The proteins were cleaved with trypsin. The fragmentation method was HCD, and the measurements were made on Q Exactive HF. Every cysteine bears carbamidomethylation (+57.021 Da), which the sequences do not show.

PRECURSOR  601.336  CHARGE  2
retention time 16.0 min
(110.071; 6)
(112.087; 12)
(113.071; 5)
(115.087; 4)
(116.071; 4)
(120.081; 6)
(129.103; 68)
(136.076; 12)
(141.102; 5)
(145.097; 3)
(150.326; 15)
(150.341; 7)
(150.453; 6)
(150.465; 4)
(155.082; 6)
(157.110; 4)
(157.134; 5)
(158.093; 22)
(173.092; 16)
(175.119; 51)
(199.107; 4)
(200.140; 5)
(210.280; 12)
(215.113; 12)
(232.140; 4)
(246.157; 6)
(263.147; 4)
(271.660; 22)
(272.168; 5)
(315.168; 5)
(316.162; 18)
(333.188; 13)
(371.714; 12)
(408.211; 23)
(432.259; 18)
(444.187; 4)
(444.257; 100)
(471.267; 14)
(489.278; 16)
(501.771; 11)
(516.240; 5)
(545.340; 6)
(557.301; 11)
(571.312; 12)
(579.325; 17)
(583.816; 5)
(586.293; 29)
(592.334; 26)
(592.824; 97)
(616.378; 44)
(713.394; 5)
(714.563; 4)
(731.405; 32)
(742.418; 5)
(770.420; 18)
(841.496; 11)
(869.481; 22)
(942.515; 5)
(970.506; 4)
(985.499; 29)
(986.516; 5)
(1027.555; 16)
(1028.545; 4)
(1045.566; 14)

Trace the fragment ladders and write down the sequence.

The neutral mass of the precursor (m/z 601.336, 2+) is 1200.657 Da.

y-ion ladder, read starting at the C-terminus, from H2O plus a proton (19.018):
y1 175.119: +156.101 = R
y2 232.140: +57.021 = G
y3 333.188: +101.048 = T
y4 432.259: +99.071 = V
y5 545.340: +113.081 = L/I
y6 616.378: +71.038 = A
y7 731.405: +115.027 = D
The gap from the last y ion to the whole peptide (MH+) is 470.26, which corresponds to residues left unassigned

b ladder, read from the N-terminal end, beginning with a proton (1.007):
b2 200.140: +199.133 = a gap, perhaps A + K
b3 315.168: +115.028 = D
b4 471.267: +156.099 = R
b5 586.293: +115.026 = D
b7 770.420: +184.127 = a gap, perhaps A + L/I
b8 869.481: +99.061 = V
b10 1027.555: +158.074 = a gap, perhaps A + S, or G + T
Subtracting water and the last b ion from MH+: 156.10 = R

From these steps alone: <gap 199.133>DRDALVTGR. Each L may be isoleucine.

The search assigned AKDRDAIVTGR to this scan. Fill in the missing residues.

Gap 199.133 -> AK (199.132)
Whole peptide: calculated 1200.657 Da, measured 1200.657.

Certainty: 99%
Matched peaks: {"y1+": 175.119, "y2+": 232.140, "y3+": 333.188, "y4+": 432.259, "y5+": 545.340, "y6+": 616.378, "y7+": 731.405, "y8++": 444.257, "y9++": 501.771, "b2+": 200.140, "b3+": 315.168, "b4+": 471.267, "b5+": 586.293, "b7+": 770.420, "b8+": 869.481, "b10+": 1027.555, "y1-H2O+": 157.110, "y1-NH3+": 158.093, "y2-NH3+": 215.113, "y3-NH3+": 316.162, "y7-H2O+": 713.394, "y9-NH3+": 985.499, "y10-NH3++": 557.301, "a7+": 742.418, "p-H2O++": 592.334, "p-NH3++": 592.824, "R-NH3 immonium": 112.087}